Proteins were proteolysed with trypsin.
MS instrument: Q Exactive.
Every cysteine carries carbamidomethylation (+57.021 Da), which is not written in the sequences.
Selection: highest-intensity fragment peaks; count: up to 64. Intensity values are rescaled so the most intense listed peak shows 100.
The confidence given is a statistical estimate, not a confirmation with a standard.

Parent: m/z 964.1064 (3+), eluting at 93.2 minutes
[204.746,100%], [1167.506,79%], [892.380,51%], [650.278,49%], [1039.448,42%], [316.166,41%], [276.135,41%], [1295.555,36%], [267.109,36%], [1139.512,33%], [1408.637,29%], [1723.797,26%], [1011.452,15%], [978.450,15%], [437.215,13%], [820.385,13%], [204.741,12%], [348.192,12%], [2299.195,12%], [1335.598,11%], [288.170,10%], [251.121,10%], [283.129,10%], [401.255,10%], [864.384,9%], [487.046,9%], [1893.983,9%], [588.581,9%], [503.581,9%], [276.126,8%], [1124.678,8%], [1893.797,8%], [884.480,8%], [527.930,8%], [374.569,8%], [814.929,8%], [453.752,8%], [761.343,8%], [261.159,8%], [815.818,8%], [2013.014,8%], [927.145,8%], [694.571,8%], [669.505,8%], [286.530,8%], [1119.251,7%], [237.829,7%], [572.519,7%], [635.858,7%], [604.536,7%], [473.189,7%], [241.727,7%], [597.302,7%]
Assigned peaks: int. FL 261.159 | int. HE 267.109 | int. FQ 276.135 | y(2) 283.129 | int. PAF 316.166 | int. GIHE 437.215 | y(5) 650.278 | b(6) 761.343 | y(7) 820.385 | a(7) 864.384 | b(7) 892.380 | y(9) 978.450 | a(8) 1011.452 | b(8) 1039.448 | a(9) 1139.512 | b(9) 1167.506 | y(12) 1295.555 | b(11) 1335.598 | y(13) 1408.637 | y(16) 1723.797
Interpretation: FRCPEAMFQPAFLGMESAGIHETTY [0.90]
Elemental formula: C129H188N32O38S3
Calculated mass: 2889.2924 Da
Share of listed intensity explained: 60%
Bond coverage: 11 of 24
Cleavage: one end was not made by the enzyme